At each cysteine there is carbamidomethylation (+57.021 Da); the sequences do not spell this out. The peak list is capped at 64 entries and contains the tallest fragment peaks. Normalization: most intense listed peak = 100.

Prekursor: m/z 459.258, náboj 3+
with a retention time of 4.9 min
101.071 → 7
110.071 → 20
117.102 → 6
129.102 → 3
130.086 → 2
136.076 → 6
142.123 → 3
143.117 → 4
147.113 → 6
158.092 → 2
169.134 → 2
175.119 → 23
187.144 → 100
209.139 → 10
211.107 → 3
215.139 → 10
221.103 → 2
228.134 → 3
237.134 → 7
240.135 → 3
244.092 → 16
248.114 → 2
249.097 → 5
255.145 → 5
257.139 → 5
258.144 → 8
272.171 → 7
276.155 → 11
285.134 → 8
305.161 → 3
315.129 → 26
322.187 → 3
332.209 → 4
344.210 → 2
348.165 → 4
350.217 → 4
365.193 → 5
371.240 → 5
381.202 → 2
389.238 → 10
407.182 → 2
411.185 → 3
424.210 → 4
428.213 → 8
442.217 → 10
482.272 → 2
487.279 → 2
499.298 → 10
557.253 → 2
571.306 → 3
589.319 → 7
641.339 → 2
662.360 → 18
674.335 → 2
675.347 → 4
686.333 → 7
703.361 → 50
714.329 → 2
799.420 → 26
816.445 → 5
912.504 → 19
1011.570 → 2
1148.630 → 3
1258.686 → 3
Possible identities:
- VQHVIHYQVPR (confident, 99%)
PTMs: none; Elemental formula: C63H98N20O15; Matched intensity: 32%; Stretches of unproven order: V1-Q2
Ions assigned: 101.07 [imm(Q)] | 110.07 [imm(H)] | 136.08 [imm(Y)] | 158.09 [y1-NH3] | 175.12 [y1] | 211.11 [b2-NH3] | 228.13 [b2] | 255.15 [y2-NH3] | 272.17 [y2] | 348.17 [b3-NH3] | 350.22 [internal HVI] | 365.19 [b3] | 371.24 [y3] | 482.27 [y4-NH3] | 487.28 [internal HVIH] | 499.30 [y4] | 662.36 [y5] | 799.42 [y6] | 912.50 [y7] | 1011.57 [y8] | 1148.63 [y9]

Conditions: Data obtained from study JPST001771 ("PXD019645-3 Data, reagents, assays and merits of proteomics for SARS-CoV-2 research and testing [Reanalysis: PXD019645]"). Sample conditions: material: cells. Cleavage enzyme: trypsin. Acquired on Orbitrap Fusion Lumos.